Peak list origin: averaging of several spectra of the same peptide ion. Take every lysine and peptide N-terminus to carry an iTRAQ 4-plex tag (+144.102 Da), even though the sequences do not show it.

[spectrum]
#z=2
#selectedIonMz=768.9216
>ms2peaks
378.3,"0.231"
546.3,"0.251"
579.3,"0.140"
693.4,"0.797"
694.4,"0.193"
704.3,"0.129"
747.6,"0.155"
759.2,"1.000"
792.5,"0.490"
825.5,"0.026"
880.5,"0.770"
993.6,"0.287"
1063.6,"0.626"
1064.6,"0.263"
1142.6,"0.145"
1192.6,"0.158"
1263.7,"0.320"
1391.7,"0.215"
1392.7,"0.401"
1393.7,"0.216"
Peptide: EAEAISVDVTSK (confidence 99%)
Formula: C60[13C]6H113N15[15N]2O24
Intensity explained: 47%
Protein match: Protein TIC110, chloroplastic (TIC110, Q8LPR9)
Assigned peaks: 693.4: y5, 1063.6: y9, 792.5: y6, 1263.7: y11, 1064.6: y9 M+1, 378.3: y2, 694.4: y5 M+1, 1192.6: y10, 1142.6: b10-17

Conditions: The sample was prepared from Arabidopsis thaliana. Fragmented by CID. The fragment scans are low resolution (about ±0.5 m/z).